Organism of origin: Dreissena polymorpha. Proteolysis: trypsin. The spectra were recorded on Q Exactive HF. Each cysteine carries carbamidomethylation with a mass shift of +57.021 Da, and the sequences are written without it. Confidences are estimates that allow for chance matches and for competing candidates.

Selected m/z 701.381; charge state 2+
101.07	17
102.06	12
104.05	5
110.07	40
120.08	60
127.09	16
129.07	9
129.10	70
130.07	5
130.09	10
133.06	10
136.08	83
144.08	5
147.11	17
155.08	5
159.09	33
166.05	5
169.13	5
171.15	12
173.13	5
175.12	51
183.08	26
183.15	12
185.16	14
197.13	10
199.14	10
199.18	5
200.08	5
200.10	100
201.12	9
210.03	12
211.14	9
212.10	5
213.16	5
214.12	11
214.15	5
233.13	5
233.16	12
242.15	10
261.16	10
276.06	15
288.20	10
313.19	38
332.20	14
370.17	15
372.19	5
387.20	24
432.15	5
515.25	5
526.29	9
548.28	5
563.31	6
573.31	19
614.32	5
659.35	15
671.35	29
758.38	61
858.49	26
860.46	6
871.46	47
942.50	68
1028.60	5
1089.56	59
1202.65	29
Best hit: AQLFALSGVQPDR
Reliability: confident
Modified residues: none
Chemical formula: C62H100N18O19
Calculated monoisotopic mass: 1400.7412 Da
Explained intensity: 55%
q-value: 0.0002
Protein match: Ubiquitin carboxyl-terminal hydrolase 14 (DPMN_040249, A0A9D4CWC0)
Neutral mass: 1400.747 Da
Stretches of unproven order: A1-Q2, P11-D12
Fragment assignments: 200.10 -> b2; 942.50 -> y9; 758.38 -> y7; 120.08 -> Imm-F; 1089.56 -> y10; 175.12 -> y1; 871.46 -> y8; 313.19 -> b3; 671.35 -> y6; 1202.65 -> y11; 183.08 -> b2-NH3; 387.20 -> y3; 101.07 -> Imm-Q; 370.17 -> y3-NH3; 332.20 -> internal LFA; 233.16 -> internal LF-CO; 261.16 -> internal LF; 242.15 -> internal QL; 201.12 -> internal LS; 173.13 -> internal LS-CO; 515.25 -> y4; 214.15 -> internal QL-CO; 614.32 -> y5